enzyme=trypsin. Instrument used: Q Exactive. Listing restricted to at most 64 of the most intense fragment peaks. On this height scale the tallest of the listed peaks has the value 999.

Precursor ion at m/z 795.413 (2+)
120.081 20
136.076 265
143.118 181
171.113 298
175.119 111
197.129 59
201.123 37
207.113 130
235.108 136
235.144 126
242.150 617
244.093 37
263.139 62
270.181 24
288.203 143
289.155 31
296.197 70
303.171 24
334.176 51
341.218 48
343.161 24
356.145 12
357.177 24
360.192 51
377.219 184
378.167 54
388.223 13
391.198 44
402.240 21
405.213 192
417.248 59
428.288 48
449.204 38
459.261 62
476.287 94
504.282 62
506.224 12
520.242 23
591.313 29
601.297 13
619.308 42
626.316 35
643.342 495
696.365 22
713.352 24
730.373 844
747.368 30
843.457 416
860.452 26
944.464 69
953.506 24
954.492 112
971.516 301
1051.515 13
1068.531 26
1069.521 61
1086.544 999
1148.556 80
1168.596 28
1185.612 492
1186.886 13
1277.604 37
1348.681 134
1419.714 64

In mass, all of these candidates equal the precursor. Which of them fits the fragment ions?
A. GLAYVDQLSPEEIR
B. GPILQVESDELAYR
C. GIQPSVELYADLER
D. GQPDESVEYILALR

A fits best.

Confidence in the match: 0.99
Ions assigned: y(1) at 175.119, y(2) at 288.203, y(3) at 417.248, y(5) at 643.342, y(6) at 730.373, y(7) at 843.457, y(8) at 971.516, y(9) at 1086.544, y(10) at 1185.612, y(11) at 1348.681, y(12) at 1419.714, b(2) at 171.113, b(3) at 242.150, b(4) at 405.213, b(5) at 504.282, b(6) at 619.308, b(7) at 747.368, b(8) at 860.452, y(5)-NH3 at 626.316, y(6)-NH3 at 713.352, y(8)-H2O at 953.506, y(8)-NH3 at 954.492, y(9)-H2O at 1068.531, y(9)-NH3 at 1069.521, y(10)-NH3 at 1168.596, b(6)-H2O at 601.297, a(2) at 143.118, a(4) at 377.219, a(5) at 476.287, a(6) at 591.313, internal LS at 201.123, internal AY-CO at 207.113, internal AY at 235.108, internal YV-CO at 235.144, internal DQ at 244.093, internal YV at 263.139, internal AYV at 334.176, internal VDQ at 343.161, internal PEE at 356.145, internal DQL at 357.177, internal YVD at 378.167, internal AYVD at 449.204, internal YVDQ at 506.224, imm Y at 136.076